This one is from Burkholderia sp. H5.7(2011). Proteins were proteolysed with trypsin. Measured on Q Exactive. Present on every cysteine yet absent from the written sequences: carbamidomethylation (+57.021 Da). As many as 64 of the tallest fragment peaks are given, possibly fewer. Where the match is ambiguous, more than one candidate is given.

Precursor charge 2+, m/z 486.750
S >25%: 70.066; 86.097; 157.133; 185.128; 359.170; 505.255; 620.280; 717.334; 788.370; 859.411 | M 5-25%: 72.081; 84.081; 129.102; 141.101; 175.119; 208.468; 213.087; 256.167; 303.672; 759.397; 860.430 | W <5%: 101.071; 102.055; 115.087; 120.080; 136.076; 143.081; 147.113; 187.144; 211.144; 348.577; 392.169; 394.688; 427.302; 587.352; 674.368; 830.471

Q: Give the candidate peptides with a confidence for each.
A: {"IAAPDLCGR": "confident"}

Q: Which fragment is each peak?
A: 175.119: y1, 392.169: y3, 505.255: y4, 620.280: y5, 717.334: y6, 359.170: y6^2, 788.370: y7, 394.688: y7^2, 859.411: y8, 185.128: b2, 256.167: b3, 157.133: a2, 115.087: internal AA-28, 143.081: internal AA, 213.087: internal PD, 70.066: imm(P), 86.097: imm(L/I)

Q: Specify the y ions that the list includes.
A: y1, y3, y4, y5, y6, y7 and y8.

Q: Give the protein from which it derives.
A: Phenylalanine--tRNA ligase beta subunit (pheT, A0AAU8UDD3, Burkholderia ubonensis), residues 213 to 221 (not unique: other genes encoding it, 1).

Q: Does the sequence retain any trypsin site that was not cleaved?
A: It has none.

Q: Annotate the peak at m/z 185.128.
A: The ion b2 gives the peak at m/z 185.128; it corresponds to the first 2 residues (IA), charge 1+.